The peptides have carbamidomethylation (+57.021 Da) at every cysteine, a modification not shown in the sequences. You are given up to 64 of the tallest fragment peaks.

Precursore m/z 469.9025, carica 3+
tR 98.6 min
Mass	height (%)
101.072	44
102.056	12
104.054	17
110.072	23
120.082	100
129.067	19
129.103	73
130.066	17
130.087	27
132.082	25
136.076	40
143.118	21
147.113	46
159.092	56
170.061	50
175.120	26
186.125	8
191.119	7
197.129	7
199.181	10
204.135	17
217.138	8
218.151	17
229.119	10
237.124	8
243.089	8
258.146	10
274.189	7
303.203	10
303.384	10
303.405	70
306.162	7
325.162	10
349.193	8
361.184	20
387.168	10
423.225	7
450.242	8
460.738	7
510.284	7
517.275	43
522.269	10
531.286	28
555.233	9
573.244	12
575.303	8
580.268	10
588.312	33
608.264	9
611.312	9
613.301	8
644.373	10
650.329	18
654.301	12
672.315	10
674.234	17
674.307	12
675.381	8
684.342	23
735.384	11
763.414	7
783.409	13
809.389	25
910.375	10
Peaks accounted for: y1 (147.113), y2 (218.151), y3 (349.193), y4 (450.242), y5 (613.301), y6 (684.342), y7 (783.409), y8++ (460.738), y11++ (611.312), y1-H2O (129.103), y1-NH3 (130.087), a2 (306.162), imm M (104.054), imm H (110.072), imm F (120.082), imm Y (136.076), imm W (159.092)
Interpretation: WFGPHVAYTMAK
Assignment confidence: very high
Elemental formula: C68H94N16O15S
Monoisotopic mass: 1406.6805 Da
Intensity explained: 39%
Bonds covered: 9 of 11
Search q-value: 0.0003
From protein: Hydroxysteroid dehydrogenase-like protein 2 (Hsdl2, Q9VB10)
Taxon: Drosophila melanogaster
Stretches of unproven order: F2-P4
Another precursor seems to contribute: HLEAAQLLGAEVR (3+), giving y1 (175.120), y2 (274.189), b5 (522.269), y6 (644.373), b6 (650.329), b7 (763.414)

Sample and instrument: The sample originates from Drosophila melanogaster. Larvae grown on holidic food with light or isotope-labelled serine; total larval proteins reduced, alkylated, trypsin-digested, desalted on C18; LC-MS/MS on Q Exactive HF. Digestion of the proteins employed trypsin. Fragmentation type: HCD.